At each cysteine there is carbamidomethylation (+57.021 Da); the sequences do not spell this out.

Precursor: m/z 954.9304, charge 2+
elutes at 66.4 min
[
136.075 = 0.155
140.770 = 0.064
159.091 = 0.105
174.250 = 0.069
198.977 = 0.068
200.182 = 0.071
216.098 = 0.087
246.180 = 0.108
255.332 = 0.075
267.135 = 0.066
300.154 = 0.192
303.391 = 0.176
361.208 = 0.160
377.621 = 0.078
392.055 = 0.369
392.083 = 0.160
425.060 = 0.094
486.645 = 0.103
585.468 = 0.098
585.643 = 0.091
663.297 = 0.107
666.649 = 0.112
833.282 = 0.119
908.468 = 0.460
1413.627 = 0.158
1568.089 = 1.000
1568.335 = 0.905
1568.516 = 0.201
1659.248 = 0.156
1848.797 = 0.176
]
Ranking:
- ADIYM[+15.9949]FDEPSSYLDVK	90%
Modifications: oxidation on M5
Theoretical neutral mass: 1907.8499 Da
Mass error: -1.9 ppm
Cleavages seen: 4 of 15
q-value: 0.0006
From protein: ATP-binding cassette, sub-family E (Oabp),member, putative (A0A3Q0KKN9)
Location: 240-255
Ion assignments: y2 = 246.180 | y3 = 361.208 | y8 = 908.468 | b3 = 300.154 | imm. Y = 136.075

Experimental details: The biological source of the sample is Schistosoma mansoni. Conditions of this sample: material: esophageal fragment of adult worm; time: adult, 45 days after mouse infection. Proteins were cut into peptides with trypsin. Measurements were performed with Q Exactive HF as the instrument.